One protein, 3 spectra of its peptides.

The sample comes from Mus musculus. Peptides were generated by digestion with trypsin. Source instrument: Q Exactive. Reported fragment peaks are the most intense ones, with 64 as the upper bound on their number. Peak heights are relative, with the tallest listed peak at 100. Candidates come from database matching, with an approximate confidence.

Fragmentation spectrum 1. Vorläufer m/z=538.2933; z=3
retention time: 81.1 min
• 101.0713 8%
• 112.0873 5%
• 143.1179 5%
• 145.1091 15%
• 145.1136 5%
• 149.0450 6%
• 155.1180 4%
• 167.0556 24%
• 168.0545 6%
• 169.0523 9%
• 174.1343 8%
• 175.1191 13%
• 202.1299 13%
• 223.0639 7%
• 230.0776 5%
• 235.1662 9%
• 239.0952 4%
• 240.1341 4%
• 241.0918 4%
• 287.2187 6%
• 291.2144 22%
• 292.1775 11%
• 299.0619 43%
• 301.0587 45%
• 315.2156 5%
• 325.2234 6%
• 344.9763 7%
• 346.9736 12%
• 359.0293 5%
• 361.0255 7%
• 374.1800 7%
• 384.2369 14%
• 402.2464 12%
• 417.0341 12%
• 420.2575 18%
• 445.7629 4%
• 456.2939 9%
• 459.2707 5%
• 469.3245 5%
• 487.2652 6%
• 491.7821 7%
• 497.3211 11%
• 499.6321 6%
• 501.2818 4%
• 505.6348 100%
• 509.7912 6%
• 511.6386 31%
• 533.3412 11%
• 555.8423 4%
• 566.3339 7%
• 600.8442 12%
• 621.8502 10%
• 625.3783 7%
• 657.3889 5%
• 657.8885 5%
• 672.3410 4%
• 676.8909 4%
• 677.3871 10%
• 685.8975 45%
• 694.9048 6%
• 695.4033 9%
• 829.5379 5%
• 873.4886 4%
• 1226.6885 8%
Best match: (+144.10)-GLS(+79.97)LQSNRIEK(+144.10)
Posterior probability: 99%
Assigned peaks: imm. Q at 101.0713, imm. R-NH3 at 112.0873, cleaved tag at 145.1091, a1+ at 174.1343, b1+ at 202.1299, a2+ at 287.2187, y1+ at 291.2144, b2+ at 315.2156, b3-H3PO4+ at 384.2369, y5++ at 402.2464, y2+ at 420.2575, y6++ at 445.7629, b8-H3PO4++ at 491.7821, b4-H3PO4+ at 497.3211, y7-NH3++ at 501.2818, prec-H3PO4+++ at 505.6348, y7++ at 509.7912, y3+ at 533.3412, y8++ at 566.3339, y9-H3PO4++ at 600.8442, b5-H3PO4+ at 625.3783, y10-H3PO4++ at 657.3889, y10-H3PO4++ isotope at 657.8885, y6-NH3+ at 873.4886

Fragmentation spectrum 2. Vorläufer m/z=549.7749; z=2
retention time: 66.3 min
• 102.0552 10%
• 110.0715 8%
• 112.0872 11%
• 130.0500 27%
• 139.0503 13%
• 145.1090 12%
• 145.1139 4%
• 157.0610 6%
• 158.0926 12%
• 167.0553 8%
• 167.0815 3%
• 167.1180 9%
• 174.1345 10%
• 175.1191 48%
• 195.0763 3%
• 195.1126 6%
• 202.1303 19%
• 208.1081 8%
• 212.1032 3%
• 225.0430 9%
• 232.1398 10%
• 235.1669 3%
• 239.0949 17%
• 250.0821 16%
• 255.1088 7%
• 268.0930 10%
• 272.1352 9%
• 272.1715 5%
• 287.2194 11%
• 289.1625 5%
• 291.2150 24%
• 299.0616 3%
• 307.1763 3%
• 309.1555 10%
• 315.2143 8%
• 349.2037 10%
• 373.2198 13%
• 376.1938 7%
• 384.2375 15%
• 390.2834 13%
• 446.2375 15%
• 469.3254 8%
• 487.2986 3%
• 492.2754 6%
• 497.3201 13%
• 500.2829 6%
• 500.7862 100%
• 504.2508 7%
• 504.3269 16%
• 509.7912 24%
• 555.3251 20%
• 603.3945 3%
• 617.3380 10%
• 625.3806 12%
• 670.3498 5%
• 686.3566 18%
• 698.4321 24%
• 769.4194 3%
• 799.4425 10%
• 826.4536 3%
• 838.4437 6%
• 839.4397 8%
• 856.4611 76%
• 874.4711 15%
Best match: (+144.10)-GLS(+79.97)LQSNR
Posterior probability: 99%
Assigned peaks: imm. R-NH3 at 112.0872, cleaved tag at 145.1090, y1-NH3+ at 158.0926, a1+ at 174.1345, y1+ at 175.1191, b1+ at 202.1303, y2-NH3+ at 272.1352, a2+ at 287.2194, y2+ at 289.1625, b2+ at 315.2143, y3+ at 376.1938, b3-H3PO4+ at 384.2375, b4-H3PO4+ at 497.3201, prec-H3PO4++ at 500.7862, y4+ at 504.2508, y5+ at 617.3380, b5-H3PO4+ at 625.3806, y6-H3PO4+ at 686.3566, y7-H3PO4+ at 799.4425, b7-H3PO4+ at 826.4536

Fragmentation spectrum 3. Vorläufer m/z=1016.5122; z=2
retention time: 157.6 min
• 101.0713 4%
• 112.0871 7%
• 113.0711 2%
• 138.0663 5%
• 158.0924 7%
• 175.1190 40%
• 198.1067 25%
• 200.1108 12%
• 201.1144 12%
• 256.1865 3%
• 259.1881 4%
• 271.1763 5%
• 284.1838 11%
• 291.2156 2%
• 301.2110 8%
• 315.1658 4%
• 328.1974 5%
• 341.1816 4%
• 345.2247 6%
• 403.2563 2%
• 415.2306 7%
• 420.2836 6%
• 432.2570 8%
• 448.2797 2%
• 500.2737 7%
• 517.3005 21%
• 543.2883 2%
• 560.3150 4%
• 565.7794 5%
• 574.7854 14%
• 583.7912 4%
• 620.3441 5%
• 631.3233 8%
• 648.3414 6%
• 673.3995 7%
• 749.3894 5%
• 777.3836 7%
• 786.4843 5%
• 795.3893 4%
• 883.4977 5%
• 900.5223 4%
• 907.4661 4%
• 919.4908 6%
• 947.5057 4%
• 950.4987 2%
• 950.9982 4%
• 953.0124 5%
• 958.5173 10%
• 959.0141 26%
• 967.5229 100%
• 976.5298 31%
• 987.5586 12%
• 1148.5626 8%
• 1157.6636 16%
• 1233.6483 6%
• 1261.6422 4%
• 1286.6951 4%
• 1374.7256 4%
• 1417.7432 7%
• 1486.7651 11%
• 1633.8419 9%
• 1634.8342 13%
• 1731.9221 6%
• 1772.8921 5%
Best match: (+144.10)-RFS(+79.97)MEGISNILQSGIR
Posterior probability: 99%
Assigned peaks: imm. Q at 101.0713, imm. R-NH3 at 112.0871, y1-NH3+ at 158.0924, y1+ at 175.1190, y2-NH3+ at 271.1763, b1+ at 301.2110, int ISN at 315.1658, y3-NH3+ at 328.1974, y3+ at 345.2247, y4-NH3+ at 415.2306, a2+ at 420.2836, y4+ at 432.2570, b2+ at 448.2797, b3-H3PO4+ at 517.3005, y5-NH3+ at 543.2883, y5+ at 560.3150, b9-H3PO4++ at 574.7854, b10-H3PO4++ at 631.3233, b4-H3PO4+ at 648.3414, y6+ at 673.3995, b5-H3PO4+ at 777.3836, y7+ at 786.4843, y8-NH3+ at 883.4977, y8+ at 900.5223, prec-H3PO4++ at 967.5229, y9+ at 987.5586, b9-H3PO4+ at 1148.5626, y11+ at 1157.6636, b10-H3PO4+ at 1261.6422, y12+ at 1286.6951, b11-H3PO4+ at 1374.7256, y13+ at 1417.7432, y14-H3PO4+ at 1486.7651, y15-H3PO4+ at 1633.8419, y15-H3PO4+ isotope at 1634.8342

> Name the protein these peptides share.
Fasciculation and elongation protein zeta-1 (Fez1, Q8K0X8).

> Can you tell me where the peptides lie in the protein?
GLSLQSNR (296-303), GLSLQSNRIEK (296-306), RFSMEGISNILQSGIR (314-329).

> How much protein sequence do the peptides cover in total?
Coverage: 27 of 392 residues, 7%.